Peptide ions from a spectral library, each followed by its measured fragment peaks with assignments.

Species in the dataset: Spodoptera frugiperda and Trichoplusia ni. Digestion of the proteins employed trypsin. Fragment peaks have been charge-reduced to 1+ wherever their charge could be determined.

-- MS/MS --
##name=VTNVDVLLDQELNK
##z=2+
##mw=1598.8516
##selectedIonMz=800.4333
[120.081,11]
[128.107,25]
[129.102,40] "y1-H2O+"
[130.086,14] "y1-NH3+"
[147.113,26] "y1+"
[169.097,19]
[173.129,50] "a2+"
[175.119,8]
[183.113,41] "b2-H2O+"
[186.124,83] "int NV-CO"
[187.109,10] "int VD-CO"
[198.088,11] "int TN-H2O"
[199.180,8] "int LL-CO"
[201.123,42] "b2+"
[213.160,11] "int VL"
[214.119,47] "int NV"
[215.103,27] "int VD"
[216.098,56] "int TN"
[226.083,14]
[226.118,18]
[227.175,12] "int LL"
[244.093,27] "int DQ"
[244.130,14] "y2-NH3+"
[258.108,17] "int QE"
[261.156,67] "y2+"
[270.143,15]
[297.157,100] "b3-H2O+"
[314.172,17] "int VDV"
[315.167,95] "b3+"
[328.186,35] "int DVL"
[329.146,48] "int NVD"
[342.201,13] "int LLD"
[357.177,17] "int LDQ"
[369.212,10]
[371.192,10] "int QEL"
[373.136,40] "int DQE"
[374.240,43] "y3+"
[386.240,24] "a4+"
[412.182,9]
[413.166,17]
[414.233,18] "b4+"
[428.211,14] "int NVDV"
[430.193,30] "int TNVD"
[441.270,13] "int DVLL"
[469.194,11]
[486.218,36] "int LDQE"
[503.283,32] "y4+"
[511.250,12] "b5-H2O+"
[512.236,17] "b5-NH3+"
[529.261,28] "b5+"
[599.305,27]
[613.333,10] "y5-H2O+"
[614.315,33] "y5-NH3+"
[631.341,44] "y5+"
[746.367,67] "y6+"
[813.399,18]
[859.451,68] "y7+"
[972.537,85] "y8+"
[1071.606,33] "y9+"
[1169.613,8] "y10-NH3+"
[1186.632,76] "y10+"
[1190.598,8]
[1285.701,14] "y11+"
[1399.742,11] "y12+"
Confidence in the match: very high, 99%